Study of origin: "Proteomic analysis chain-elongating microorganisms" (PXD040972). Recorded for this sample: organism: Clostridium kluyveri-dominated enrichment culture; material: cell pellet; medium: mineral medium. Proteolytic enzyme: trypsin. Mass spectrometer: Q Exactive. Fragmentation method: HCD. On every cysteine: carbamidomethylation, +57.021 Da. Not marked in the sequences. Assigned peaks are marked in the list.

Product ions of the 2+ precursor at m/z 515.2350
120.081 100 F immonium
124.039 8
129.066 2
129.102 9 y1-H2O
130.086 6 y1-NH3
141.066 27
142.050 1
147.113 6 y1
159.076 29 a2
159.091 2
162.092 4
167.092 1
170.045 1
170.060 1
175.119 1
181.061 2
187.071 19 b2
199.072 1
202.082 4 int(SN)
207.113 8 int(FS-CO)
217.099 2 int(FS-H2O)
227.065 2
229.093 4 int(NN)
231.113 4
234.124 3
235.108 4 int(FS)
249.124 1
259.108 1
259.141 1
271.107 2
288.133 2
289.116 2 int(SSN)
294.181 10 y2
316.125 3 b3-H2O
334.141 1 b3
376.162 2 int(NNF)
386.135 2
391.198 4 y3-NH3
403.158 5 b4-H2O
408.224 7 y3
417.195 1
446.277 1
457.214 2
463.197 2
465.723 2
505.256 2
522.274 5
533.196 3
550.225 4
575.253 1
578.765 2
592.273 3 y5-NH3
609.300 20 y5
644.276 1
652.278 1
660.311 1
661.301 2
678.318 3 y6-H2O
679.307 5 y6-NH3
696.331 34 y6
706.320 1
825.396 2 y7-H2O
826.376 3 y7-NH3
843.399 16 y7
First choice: GEFSSNNFK
Conf.: 99%
Formula: C45H64N12O16
Theoretical neutral mass: 1028.4563 Da
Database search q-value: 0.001
Observed mass: 1028.455 Da
Order not shown by the fragments: G1-E2, S5-N6